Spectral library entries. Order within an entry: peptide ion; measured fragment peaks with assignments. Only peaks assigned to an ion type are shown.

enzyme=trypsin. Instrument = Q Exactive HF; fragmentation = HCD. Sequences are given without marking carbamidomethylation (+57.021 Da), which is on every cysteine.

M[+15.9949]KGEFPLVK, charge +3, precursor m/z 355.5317
mz: 102.0556, int: 80 Imm-E; mz: 120.0810, int: 999 Imm-F; mz: 129.1023, int: 312 y(1)-H2O; mz: 130.0863, int: 200 y(1)-NH3; mz: 147.1127, int: 346 y(1); mz: 212.1402, int: 46 b(2)-CH4SO
mz: 228.1708, int: 30 y(2)-H2O; mz: 228.6627, int: 154 y(4)++; mz: 246.1811, int: 265 y(2); mz: 269.1594, int: 44 b(3)-CH4SO; mz: 276.1366, int: 28 b(2); mz: 310.2119, int: 59 internal-PLV
mz: 333.1584, int: 30 b(3); mz: 359.2637, int: 103 y(3); mz: 456.3175, int: 160 y(4); mz: 462.2032, int: 95 b(4); mz: 609.2691, int: 28 b(5)
Confidence: 99%

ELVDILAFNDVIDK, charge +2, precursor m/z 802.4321
mz: 120.0810, int: 999 Imm-F; mz: 129.1027, int: 222 y(1)-H2O; mz: 147.1131, int: 363 y(1); mz: 215.1393, int: 489 a(2); mz: 243.1330, int: 579 b(2); mz: 262.1398, int: 181 y(2)
mz: 324.1925, int: 193 b(3)-H2O; mz: 457.2336, int: 172 b(4); mz: 850.4350, int: 406 y(7); mz: 921.4671, int: 307 y(8); mz: 1034.5436, int: 512 y(9); mz: 1262.6709, int: 305 y(11)
Confidence: 99%